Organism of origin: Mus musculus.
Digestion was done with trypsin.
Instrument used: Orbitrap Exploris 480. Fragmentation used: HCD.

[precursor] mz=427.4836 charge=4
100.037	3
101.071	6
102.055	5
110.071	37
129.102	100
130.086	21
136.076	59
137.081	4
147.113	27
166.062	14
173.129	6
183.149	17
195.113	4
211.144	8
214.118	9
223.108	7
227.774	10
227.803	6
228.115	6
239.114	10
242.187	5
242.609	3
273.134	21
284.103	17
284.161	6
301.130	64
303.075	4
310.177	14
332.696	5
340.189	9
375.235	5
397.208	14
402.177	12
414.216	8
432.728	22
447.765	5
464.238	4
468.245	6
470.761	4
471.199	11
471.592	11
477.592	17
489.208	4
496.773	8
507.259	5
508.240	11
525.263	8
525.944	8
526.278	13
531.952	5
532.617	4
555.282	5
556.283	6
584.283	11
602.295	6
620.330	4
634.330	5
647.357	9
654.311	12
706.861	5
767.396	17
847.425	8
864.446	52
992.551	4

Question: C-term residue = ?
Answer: K, that is, lysine.

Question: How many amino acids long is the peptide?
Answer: Residues: 14.

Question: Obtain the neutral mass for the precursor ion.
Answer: The calculation (m/z − 1.00728) × 4 returns 1705.905 Da.

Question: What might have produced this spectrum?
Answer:
* IYHTSIKPLEQSYK | confident

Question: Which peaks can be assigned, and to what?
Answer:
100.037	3 n/a
101.071	6 imm Q
102.055	5 imm E
110.071	37 imm H
129.102	100 y1-H2O
130.086	21 y1-NH3
136.076	59 imm Y
137.081	4 imm Y iso1
147.113	27 y1
166.062	14 n/a
173.129	6 n/a
183.149	17 internal PL-CO
195.113	4 n/a
211.144	8 internal PL
214.118	9 n/a
223.108	7 n/a
227.774	10 n/a
227.803	6 n/a
228.115	6 n/a
239.114	10 internal HT
242.187	5 internal IK
242.609	3 n/a
273.134	21 internal YH-CO
284.103	17 n/a
284.161	6 n/a
301.130	64 internal YH
303.075	4 n/a
310.177	14 y2
332.696	5 n/a
340.189	9 internal PLE
375.235	5 n/a
397.208	14 y3
402.177	12 internal YHT
414.216	8 b3
432.728	22 y7 2+
447.765	5 n/a
464.238	4 n/a
468.245	6 internal PLEQ
470.761	4 b8 2+
471.199	11 n/a
471.592	11 n/a
477.592	17 y12 3+
489.208	4 internal YHTS
496.773	8 y8 2+
507.259	5 y4-H2O
508.240	11 y4-NH3
525.263	8 y4
525.944	8 n/a
526.278	13 n/a
531.952	5 y13 3+
532.617	4 n/a
555.282	5 internal PLEQS
556.283	6 n/a
584.283	11 b5-H2O
602.295	6 b5
620.330	4 n/a
634.330	5 n/a
647.357	9 y11 2+
654.311	12 y5
706.861	5 n/a
767.396	17 y6
847.425	8 y7-NH3
864.446	52 y7
992.551	4 y8

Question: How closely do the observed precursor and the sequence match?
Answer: The m/z should be 427.4833 in theory, so the error is +0.8 ppm.